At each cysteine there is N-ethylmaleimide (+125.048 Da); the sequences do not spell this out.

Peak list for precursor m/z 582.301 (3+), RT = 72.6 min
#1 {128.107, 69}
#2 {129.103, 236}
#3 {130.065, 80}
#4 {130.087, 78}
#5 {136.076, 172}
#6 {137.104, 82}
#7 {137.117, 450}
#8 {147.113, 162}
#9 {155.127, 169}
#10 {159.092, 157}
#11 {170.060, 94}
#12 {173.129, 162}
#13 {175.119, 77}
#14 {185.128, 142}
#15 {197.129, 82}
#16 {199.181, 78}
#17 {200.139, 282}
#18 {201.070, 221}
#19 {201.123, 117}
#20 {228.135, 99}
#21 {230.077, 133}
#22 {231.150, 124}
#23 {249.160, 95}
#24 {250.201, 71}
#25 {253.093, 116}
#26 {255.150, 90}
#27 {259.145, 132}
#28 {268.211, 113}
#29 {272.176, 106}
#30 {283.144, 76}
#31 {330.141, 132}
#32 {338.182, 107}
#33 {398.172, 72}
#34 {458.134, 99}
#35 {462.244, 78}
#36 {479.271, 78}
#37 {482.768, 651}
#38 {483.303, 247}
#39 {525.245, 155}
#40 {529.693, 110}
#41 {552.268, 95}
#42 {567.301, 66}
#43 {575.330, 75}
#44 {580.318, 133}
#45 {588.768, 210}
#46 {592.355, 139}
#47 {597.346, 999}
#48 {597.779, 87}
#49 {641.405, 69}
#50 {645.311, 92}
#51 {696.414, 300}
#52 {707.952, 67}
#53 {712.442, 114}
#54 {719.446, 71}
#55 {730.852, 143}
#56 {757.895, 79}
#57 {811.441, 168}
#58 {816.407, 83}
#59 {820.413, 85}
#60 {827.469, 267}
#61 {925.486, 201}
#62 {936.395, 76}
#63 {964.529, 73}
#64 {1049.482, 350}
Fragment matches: 155.127 [y1 +K(+8)], 268.211 [y2 +I], 483.303 [y4 +SQ], 597.346 [y5 +N], 696.414 [y6 +V], 811.441 [y7 +D], 925.486 [y8 +N], 816.407 [y13++], 250.201 [b2 +IK(+8)], 479.271 [b4 +DN], 592.355 [b5 +L], 820.413 [b6 +C], 1049.482 [b8 +ND], 525.245 [b8++], 137.117 [y1-H2O], 580.318 [y5-NH3], 462.244 [b4-NH3], 575.330 [b5-NH3], 330.141 [int NSQ], 458.134 [int CND]
Interpretation: IK(+8)DNLCNDVNSQIK(+8)
P(correct): 99%
Molecular formula: C60[13C]12H121N17[15N]4O26S
Matched intensity: 42%
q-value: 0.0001
Source protein: Syndapin, isoform C (Synd, A0A0B4KH28)
Position in protein: 99-112
Observed mass: 1743.881 Da
Order taken from the database: D3-N4, S11-Q12

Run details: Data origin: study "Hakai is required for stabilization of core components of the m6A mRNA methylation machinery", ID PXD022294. This one is from Drosophila melanogaster. Conditions of this sample: strain: S2R+; material: cells; silac mix: Hakai knockdown (heavy) vs lacZ control knockdown (light), forward. Digestion: trypsin. Instrument: Q Exactive Plus; fragmentation: HCD.